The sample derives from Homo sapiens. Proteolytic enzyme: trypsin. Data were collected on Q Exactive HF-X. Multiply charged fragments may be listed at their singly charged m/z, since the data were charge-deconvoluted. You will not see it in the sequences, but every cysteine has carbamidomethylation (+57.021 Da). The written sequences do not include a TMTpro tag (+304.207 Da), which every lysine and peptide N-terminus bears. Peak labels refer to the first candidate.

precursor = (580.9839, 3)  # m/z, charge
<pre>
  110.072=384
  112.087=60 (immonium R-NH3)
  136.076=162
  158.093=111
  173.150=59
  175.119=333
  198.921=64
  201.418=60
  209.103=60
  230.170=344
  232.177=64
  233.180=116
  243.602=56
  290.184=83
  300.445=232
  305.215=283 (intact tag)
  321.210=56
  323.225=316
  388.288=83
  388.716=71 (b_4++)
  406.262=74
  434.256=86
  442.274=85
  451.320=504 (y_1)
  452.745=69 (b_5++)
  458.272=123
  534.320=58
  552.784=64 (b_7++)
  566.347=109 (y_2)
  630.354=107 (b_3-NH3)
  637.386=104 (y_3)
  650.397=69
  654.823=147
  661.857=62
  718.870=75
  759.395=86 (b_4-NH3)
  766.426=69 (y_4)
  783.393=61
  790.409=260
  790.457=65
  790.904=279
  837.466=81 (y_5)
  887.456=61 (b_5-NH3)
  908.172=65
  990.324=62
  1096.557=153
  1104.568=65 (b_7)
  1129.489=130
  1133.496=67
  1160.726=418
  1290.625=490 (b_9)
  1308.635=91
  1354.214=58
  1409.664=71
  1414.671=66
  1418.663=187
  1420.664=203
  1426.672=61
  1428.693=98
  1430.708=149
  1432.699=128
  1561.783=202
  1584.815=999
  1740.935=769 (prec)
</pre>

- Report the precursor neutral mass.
  Evaluating 3 × (m/z − 1.00728) gives 1739.930 Da.

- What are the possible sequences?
  DRAEQAEADK (0.99)

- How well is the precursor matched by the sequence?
  Theoretical m/z = 580.9839, thus error = 0.0 ppm.

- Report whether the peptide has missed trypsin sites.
  The missed-cleavage count is 1, with no cut after R2.

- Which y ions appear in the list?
  y1, y2, y3, y4 and y5.